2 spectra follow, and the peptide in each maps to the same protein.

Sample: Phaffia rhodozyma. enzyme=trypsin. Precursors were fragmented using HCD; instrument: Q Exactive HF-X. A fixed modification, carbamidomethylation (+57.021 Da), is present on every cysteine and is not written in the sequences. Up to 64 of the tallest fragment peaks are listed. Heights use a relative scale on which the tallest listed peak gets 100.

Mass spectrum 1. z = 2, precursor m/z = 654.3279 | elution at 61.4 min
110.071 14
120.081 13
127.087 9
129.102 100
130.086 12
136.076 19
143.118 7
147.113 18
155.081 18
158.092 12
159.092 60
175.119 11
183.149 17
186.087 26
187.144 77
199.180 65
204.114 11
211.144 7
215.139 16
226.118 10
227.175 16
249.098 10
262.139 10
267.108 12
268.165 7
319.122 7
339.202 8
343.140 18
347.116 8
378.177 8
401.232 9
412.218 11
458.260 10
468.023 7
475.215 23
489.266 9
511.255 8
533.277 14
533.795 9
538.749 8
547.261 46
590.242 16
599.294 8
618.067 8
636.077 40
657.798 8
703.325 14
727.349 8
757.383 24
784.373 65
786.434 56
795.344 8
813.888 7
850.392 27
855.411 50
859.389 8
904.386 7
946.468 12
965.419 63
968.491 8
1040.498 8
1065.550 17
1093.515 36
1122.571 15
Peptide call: NAGPLAGQYNFR (confidence 0.99)
What each peak is: immonium F 120.081 | immonium Y 136.076 | a2+ 158.092 | y1+ 175.119 | b2+ 186.087 | internal-AGP 226.118 | internal-GPL 268.165 | internal-AGPL 339.202 | y9++ 533.277 | y4+ 599.294 | y5+ 727.349 | y6+ 784.373 | y7+ 855.411 | y8+ 968.491 | y9+ 1065.550 | y10+ 1122.571

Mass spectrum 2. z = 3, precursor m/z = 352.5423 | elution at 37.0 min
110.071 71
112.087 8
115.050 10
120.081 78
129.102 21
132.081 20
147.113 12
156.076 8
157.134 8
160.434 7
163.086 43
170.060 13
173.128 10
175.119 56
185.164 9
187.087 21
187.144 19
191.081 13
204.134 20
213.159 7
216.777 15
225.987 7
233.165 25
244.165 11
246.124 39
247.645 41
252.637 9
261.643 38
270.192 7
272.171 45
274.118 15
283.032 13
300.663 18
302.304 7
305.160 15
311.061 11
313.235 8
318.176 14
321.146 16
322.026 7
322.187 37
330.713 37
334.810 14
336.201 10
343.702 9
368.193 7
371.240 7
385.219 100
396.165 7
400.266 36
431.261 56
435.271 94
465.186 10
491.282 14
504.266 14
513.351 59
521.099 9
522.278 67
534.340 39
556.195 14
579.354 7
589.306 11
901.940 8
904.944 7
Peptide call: RLDHVIFR (confidence 0.99)
What each peak is: immonium H 110.071 | immonium R-NH3 112.087 | immonium F 120.081 | y1+ 175.119 | internal-VI-CO 185.164 | internal-VI 213.159 | b4-H2O++ 252.637 | b4++ 261.643 | b2+ 270.192 | y2-NH3+ 305.160 | y2+ 322.187 | y5++ 336.201 | b3-NH3+ 368.193 | b3+ 385.219 | y3+ 435.271 | b4-H2O+ 504.266 | b4+ 522.278 | y4+ 534.340

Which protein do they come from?
RNA-binding S4 domain (A0A0F7SNM0).

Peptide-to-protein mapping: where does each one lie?
NAGPLAGQYNFR (31-42), RLDHVIFR (143-150).

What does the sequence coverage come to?
20 of 481 residues, which is 4%.